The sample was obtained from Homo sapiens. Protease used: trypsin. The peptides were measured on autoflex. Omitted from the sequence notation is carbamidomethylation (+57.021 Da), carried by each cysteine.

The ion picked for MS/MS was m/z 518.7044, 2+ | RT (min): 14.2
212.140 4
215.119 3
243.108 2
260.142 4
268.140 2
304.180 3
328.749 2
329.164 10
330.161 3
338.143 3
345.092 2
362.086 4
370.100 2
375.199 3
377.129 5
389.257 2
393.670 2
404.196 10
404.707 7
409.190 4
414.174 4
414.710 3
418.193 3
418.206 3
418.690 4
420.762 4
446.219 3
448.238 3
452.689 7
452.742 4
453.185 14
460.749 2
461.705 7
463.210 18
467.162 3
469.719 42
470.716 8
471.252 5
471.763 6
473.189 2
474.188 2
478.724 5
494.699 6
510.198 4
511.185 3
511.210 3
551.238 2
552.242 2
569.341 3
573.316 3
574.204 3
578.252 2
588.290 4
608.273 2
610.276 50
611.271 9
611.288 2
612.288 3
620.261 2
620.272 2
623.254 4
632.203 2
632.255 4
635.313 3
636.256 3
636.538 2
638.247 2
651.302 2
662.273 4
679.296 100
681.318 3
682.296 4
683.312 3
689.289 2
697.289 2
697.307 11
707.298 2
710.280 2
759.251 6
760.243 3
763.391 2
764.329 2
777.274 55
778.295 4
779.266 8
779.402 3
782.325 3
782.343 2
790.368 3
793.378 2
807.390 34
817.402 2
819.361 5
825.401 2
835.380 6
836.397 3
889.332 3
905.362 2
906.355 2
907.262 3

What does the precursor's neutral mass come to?
1035.394 Da = 2 × (m/z − 1.00728).

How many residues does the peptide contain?
A total of 7 residues.

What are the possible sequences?
MKS[Phospho]FCQR - 99%

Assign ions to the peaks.
463.21 (y3), 610.28 (y4), 777.27 (y5), 905.36 (y6), 453.19 (y6(2+)), 260.14 (b2), 574.20 (b4), 679.30 (y5-98), 759.25 (y5-18), 760.24 (y5-17), 807.39 (y6-98), 404.20 (y6-98(2+)), 329.16 (b3-98), 636.26 (b5-98), 764.33 (b6-98), 469.72 (precursor-98(2+)), 510.20 (precursor-17(2+))

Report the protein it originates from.
Glucose-6-phosphate isomerase (GPI, P06744), residues 129 to 135.

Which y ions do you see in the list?
y3, y4, y5 and y6.

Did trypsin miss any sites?
Total missed: 1 (after K2).